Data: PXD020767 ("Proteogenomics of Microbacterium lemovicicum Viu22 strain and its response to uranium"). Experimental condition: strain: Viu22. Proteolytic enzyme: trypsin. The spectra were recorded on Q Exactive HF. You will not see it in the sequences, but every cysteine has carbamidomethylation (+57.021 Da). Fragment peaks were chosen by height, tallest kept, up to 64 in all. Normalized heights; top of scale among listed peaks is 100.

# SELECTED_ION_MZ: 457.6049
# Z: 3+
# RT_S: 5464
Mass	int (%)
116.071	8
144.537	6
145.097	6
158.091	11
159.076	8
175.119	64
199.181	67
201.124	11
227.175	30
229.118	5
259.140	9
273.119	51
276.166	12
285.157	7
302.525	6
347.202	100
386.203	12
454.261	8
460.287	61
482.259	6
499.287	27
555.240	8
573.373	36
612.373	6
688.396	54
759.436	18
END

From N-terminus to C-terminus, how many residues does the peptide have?
Length: 13 residues.

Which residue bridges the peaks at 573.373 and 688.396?
Taking the difference yields 115.023, in agreement with aspartate (D), residue mass 115.027.

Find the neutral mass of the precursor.
1369.793 Da, from (m/z − 1.00728) × 3.

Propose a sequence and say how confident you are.
IITGNLADLIATR
P(correct): 99%

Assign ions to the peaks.
y1: 175.119
y2: 276.166
y3: 347.202
y4: 460.287
y5: 573.373
y6: 688.396
y7: 759.436
b2: 227.175
b5: 499.287
b6: 612.373
y1-NH3: 158.091
y2-NH3: 259.140
b5-NH3: 482.259
a2: 199.181
internal TG: 159.076
internal DL-CO: 201.124
internal DL: 229.118
internal TGN: 273.119
internal GNL: 285.157
internal ITGN: 386.203

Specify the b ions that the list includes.
b2, b5 and b6.